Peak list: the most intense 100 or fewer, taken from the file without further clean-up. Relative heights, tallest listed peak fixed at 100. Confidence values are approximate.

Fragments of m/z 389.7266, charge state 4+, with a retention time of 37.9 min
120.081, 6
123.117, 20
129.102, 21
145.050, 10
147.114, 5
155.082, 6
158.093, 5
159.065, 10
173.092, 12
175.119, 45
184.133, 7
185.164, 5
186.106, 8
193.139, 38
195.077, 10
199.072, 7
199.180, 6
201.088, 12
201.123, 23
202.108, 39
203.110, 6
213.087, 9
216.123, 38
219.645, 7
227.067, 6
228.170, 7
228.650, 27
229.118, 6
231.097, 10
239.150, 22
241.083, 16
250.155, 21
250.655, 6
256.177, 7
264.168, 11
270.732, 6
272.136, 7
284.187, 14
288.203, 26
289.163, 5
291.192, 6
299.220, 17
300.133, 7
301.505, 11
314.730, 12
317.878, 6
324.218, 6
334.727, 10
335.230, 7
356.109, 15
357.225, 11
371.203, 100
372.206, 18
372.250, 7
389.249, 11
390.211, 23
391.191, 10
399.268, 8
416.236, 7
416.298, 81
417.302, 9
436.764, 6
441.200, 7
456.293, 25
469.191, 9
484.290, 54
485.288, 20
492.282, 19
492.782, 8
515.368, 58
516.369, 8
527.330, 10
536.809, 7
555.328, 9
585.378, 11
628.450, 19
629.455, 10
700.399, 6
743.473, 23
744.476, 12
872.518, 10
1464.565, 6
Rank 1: VRDLAEEDLVKIR
Reliability: 99%
Alternatives: none
Mass error: +2.8 ppm | Intensity explained: 54% | Bonds covered: 11 of 12 | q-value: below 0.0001 | Protein match: Small ribosomal subunit protein uS13 (rpsM, A0ABY6IA36) | Neutral mass: 1554.877 Da
What each peak is: 120.081: b2-NH3 2+, 158.093: y1-NH3, 173.092: internal AE-CO, 175.119: y1, 186.106: b3 2+, 201.088: internal AE, 201.123: internal DL-CO, 228.170: internal VK, 229.118: internal DL, 239.150: b2-NH3, 256.177: b2, 272.136: internal RD, 288.203: y2, 314.730: y5 2+, 371.203: b3, 372.206: b3 13C, 399.268: y3-NH3, 416.298: y3, 417.302: y3 13C, 436.764: y7 2+, 456.293: a4, 484.290: b4, 492.282: y8-H2O 2+, 492.782: y8-H2O 2+ 13C, 515.368: y4, 516.369: y4 13C, 527.330: a5, 536.809: y9 2+, 555.328: b5, 628.450: y5, 629.455: y5 13C, 743.473: y6, 744.476: y6 13C, 872.518: y7

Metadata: The sample was obtained from Streptomyces peucetius subsp. caesius. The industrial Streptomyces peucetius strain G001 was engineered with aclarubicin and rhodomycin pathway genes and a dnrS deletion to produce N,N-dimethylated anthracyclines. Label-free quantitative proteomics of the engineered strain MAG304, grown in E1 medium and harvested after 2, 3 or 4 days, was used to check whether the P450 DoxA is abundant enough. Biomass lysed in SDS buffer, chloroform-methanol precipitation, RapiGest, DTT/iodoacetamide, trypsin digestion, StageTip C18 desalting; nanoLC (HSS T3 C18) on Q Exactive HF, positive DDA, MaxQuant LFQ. Digested with trypsin. Measured on Q Exactive HF (HCD).